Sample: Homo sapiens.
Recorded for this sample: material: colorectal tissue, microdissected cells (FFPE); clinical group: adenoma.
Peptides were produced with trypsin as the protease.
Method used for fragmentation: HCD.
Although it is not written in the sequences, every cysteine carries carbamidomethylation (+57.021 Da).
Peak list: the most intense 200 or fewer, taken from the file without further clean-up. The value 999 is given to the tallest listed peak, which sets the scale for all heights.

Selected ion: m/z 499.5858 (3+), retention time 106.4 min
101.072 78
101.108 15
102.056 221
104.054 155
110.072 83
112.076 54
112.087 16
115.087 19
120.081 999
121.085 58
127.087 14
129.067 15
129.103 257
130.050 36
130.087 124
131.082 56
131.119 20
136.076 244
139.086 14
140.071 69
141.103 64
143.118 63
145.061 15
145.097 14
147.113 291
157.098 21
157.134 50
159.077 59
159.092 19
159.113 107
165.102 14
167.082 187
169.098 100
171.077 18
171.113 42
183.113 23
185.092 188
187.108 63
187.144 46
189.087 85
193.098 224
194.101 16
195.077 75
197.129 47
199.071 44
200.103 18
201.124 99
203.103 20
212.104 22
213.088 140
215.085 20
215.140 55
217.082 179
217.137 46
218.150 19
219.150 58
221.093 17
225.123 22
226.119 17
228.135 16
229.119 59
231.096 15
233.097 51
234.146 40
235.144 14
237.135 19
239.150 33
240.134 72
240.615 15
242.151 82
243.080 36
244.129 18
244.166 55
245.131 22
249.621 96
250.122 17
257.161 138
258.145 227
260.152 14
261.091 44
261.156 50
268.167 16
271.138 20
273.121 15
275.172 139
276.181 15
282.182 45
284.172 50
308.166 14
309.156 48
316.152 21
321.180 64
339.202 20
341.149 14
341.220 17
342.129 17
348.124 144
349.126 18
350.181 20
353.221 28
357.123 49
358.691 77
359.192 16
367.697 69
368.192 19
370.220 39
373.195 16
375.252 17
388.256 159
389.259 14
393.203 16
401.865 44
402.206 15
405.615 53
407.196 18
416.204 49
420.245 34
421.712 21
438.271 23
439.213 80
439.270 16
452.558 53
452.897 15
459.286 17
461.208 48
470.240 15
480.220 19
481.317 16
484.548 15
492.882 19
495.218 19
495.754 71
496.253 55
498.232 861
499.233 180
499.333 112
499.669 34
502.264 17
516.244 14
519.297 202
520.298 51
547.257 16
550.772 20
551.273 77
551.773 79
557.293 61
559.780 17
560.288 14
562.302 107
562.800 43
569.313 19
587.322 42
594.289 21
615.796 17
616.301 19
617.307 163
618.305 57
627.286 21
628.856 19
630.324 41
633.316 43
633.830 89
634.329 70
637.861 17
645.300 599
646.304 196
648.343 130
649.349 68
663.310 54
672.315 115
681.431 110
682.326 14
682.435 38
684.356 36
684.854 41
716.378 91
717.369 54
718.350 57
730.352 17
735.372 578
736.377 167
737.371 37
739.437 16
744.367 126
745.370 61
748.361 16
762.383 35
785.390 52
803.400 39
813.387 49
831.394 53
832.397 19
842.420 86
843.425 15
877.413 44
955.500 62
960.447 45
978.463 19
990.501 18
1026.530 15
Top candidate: ETERFVSEMLQK [firm, 99%]
Modified residues: none
Intensity explained: 51%
Cleavages seen: 11 of 11
Source protein: Guanine deaminase (GDA, Q9Y2T3)
Location: 190-201
Species: Homo sapiens
Neutral mass: 1495.736 Da
Order not shown by the fragments: none
Marked peaks: y1 +K at 147.113 | y2 +Q at 275.172 | y3 +L at 388.256 | y4 +M at 519.297 | y4^2 at 260.152 | y5 +E at 648.343 | y6 +S at 735.372 | y6^2 at 368.192 | y9^2 +RFV at 569.313 | y10^2 +E at 633.830 | y11^2 +T at 684.356 | b2 +ET at 231.096 | b4 +ER at 516.244 | b5 +F at 663.310 | b6 +V at 762.383 | b8 +SE at 978.463 | y1-H2O at 129.103 | y1-NH3 at 130.087 | y2-H2O at 257.161 | y2-NH3 at 258.145 | y5-H2O at 630.324 | y6-NH3 at 718.350 | b2-H2O at 213.088 | b3-H2O at 342.129 | b4-H2O^2 at 249.621 | b5-H2O at 645.300 | b6-H2O at 744.367 | b7-H2O at 831.394 | b7-H2O^2 at 416.204 | b8-H2O at 960.447 | a1 at 102.056 | a2 at 203.103 | VS-CO internal at 159.113 | VS-H2O internal at 169.098 | VS internal at 187.108 | SE-CO internal at 189.087 | SE-H2O internal at 199.071 | SE internal at 217.082 | ML-CO internal at 217.137 | EM-CO internal at 233.097 | LQ internal at 242.151 | EM-H2O internal at 243.080 | ML internal at 245.131 | EM internal at 261.091 | VSE internal at 316.152 | SEM internal at 348.124 | SEML internal at 461.208 | Q immonium at 101.072 | K immonium at 101.108 | M immonium at 104.054 | R-NH3 immonium at 112.087 | F immonium at 120.081 | F immonium+i at 121.085 | b4-H2O^2+i at 250.122 | SEM internal+i at 349.126 | y3+i at 389.259 | y4+i at 520.298 | y10^2+i at 634.329 | b5-H2O+i at 646.304 | y5+i at 649.349 | y11^2+i at 684.854 | y6+i at 736.377 | b6-H2O+i at 745.370 | b7-H2O+i at 832.397